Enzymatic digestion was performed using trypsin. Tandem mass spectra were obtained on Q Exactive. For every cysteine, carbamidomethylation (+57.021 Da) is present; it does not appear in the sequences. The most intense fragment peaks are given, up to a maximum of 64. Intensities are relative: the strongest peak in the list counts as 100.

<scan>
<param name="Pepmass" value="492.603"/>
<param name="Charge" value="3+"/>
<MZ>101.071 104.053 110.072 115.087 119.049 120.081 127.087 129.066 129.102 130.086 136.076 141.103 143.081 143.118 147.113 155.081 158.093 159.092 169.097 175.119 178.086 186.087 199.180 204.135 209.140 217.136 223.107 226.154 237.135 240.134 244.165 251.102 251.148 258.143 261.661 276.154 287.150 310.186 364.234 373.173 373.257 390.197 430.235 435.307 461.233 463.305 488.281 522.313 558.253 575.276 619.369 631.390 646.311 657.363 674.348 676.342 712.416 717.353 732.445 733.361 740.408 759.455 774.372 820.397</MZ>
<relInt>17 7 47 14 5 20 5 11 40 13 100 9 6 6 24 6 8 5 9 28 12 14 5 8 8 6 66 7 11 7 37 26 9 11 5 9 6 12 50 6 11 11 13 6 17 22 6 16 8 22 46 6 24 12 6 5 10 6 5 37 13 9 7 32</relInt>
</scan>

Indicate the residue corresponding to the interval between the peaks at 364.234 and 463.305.
The step is 99.071; valine (V) has residue mass 99.068 and matches it.

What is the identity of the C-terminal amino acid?
Residue: lysine (K).

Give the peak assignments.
{"imm(H)": 110.072, "y1-H2O": 129.102, "y1-NH3": 130.086, "y1": 147.113, "a2": 199.180, "int(PAA)": 240.134, "y2-H2O": 258.143, "y2": 276.154, "b3": 364.234, "y3-NH3": 373.173, "y3": 390.197, "a4": 435.307, "y4": 461.233, "b4": 463.305, "y5-NH3": 558.253, "y5": 575.276, "b6": 631.390, "y6": 646.311, "y7": 717.353, "b8": 759.455, "y8": 774.372}

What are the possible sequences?
LLHVPAAGAANANEK, 0.99